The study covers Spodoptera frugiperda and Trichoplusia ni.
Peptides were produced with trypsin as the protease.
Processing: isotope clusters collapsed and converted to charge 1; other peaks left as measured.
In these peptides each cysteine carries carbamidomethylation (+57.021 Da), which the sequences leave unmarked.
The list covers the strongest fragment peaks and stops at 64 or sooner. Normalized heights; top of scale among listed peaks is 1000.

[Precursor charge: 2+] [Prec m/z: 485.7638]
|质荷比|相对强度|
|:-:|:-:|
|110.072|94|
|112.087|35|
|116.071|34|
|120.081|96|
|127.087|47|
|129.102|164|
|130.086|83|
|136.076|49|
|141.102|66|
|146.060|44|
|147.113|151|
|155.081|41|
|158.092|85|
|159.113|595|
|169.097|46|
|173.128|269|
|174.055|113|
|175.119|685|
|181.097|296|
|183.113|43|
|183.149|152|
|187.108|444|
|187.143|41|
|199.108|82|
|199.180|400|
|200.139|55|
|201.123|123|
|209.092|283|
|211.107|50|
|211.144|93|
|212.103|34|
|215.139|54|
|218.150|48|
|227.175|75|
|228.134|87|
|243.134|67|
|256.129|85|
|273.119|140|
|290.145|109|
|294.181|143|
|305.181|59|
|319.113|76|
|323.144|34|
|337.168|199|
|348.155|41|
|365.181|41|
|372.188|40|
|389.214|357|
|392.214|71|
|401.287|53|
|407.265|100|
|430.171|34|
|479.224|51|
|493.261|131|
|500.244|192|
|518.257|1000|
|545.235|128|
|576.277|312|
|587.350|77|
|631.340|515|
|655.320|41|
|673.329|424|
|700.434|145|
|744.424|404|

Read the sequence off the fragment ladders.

Precursor m/z = 485.7638, charge = 2+, neutral mass = 969.513 Da.

y series, read from the C-terminus, starting from water plus a proton (19.018):
y1 175.119: +156.101 = R
y2 290.145: +115.026 = D
y3 389.214: +99.069 = V
y4 518.257: +129.043 = E
y5 631.340: +113.083 = L/I
y6 744.424: +113.084 = L/I
Gap between the last y ion and the whole peptide (MH+): 226.10 = tentatively E + P, order unknown

Result: <gap 226.10>LLEVDR, incomplete where a mass is shown. L = Leu or Ile.

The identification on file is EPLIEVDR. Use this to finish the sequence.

- EP: calculated 226.095, observed 226.10
The peptide's calculated mass is 969.513 Da.

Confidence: confident, 99%
Fragment matches:
| m/z | ion |
|---|---|
| 112.087 | imm(R-NH3) |
| 158.092 | y1-NH3 |
| 175.119 | y1 |
| 199.108 | a2 |
| 209.092 | b2-H2O |
| 273.119 | y2-NH3 |
| 290.145 | y2 |
| 372.188 | y3-NH3 |
| 389.214 | y3 |
| 500.244 | y4-H2O |
| 518.257 | y4 |
| 631.340 | y5 |
| 744.424 | y6 |